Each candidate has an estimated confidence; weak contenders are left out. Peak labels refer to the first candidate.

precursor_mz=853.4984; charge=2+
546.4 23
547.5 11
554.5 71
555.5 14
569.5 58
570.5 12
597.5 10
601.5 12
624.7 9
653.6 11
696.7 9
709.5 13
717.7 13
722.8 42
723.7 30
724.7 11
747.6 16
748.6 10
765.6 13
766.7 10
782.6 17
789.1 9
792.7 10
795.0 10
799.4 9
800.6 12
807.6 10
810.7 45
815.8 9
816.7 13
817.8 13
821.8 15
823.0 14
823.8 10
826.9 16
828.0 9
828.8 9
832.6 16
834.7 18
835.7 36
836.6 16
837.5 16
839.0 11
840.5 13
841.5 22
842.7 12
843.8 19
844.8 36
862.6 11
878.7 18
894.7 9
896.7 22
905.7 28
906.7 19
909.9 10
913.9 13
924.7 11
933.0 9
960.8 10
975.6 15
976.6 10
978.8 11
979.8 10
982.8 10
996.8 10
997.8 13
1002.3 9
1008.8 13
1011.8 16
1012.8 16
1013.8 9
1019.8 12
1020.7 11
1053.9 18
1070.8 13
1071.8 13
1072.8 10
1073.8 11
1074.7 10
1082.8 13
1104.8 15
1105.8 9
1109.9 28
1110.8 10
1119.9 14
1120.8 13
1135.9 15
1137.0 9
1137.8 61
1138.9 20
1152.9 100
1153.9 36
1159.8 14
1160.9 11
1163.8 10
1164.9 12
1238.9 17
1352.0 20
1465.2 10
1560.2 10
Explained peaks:
554.5 y4
653.6 y5
724.7 y6
894.7 y8
1008.8 y9
1109.9 y10
1238.9 y11
1352.0 y12
597.5 b5
982.8 b9
1053.9 b10
1152.9 b11
1560.2 b14
1135.9 b11-NH3
844.8 p-H2O(2+)
555.5 y4 isotope
1110.8 y10 isotope
1137.0 b11-NH3 isotope
1153.9 b11 isotope
Plausible peptides:
- KLILETNGLAVPFYK	99%
Modified residues: none
Formula: C82H132N18O21
Calculated monoisotopic mass: 1704.9814 Da
Explained intensity: 26%
Measured neutral mass: 1704.982 Da
Residues the ladder does not order: K1-I3, G8-L9, P12-Y14

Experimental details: Sample source (organism): Selaginella moellendorffii. The proteins had been digested by trypsin. The spectra were recorded on Orbitrap Fusion Lumos. The fragment scans are low resolution (about ±0.5 m/z).